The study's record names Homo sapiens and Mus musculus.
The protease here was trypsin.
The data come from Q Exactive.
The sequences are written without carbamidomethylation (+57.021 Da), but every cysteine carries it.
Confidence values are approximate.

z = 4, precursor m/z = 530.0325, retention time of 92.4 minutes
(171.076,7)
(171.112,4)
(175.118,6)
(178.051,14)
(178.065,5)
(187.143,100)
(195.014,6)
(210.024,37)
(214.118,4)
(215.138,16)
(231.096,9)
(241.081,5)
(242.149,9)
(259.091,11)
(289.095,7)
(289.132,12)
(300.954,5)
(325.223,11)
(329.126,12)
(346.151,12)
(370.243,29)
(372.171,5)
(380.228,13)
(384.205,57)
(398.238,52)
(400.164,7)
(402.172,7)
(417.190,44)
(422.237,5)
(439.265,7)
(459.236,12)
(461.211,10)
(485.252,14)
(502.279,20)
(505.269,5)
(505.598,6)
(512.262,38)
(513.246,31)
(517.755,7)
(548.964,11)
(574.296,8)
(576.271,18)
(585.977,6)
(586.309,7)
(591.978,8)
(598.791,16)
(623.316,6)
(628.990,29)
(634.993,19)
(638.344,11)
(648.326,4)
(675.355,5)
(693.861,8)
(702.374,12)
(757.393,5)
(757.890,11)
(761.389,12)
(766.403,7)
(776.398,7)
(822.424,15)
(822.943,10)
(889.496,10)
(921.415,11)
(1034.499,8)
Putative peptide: TIEELQQKILCGKSENAR
Chance of being right: 0.99
Theoretical neutral mass: 2116.0947 Da
Mass error: +2.9 ppm
Explained intensity: 39%
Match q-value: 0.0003
Protein: Keratin, type I cuticular Ha3-I (Krt33a, Q8K0Y2)
Species: Mus musculus
Assigned peaks:
- 175.12: y1
- 576.27: y5
- 761.39: y7
- 921.42: y8
- 461.21: y8++
- 1034.50: y9
- 517.76: y9++
- 574.30: y10++
- 638.34: y11++
- 702.37: y12++
- 766.40: y13++
- 822.94: y14++
- 548.96: y14+++
- 591.98: y15+++
- 634.99: y16+++
- 215.14: b2
- 586.31: b5
- 648.33: b17+++
- 693.86: y12-NH3++
- 757.39: y13-H2O++
- 757.89: y13-NH3++
- 187.14: a2
- 346.15: int. CGK
- 370.24: int. QKI
- 459.24: int. LCGK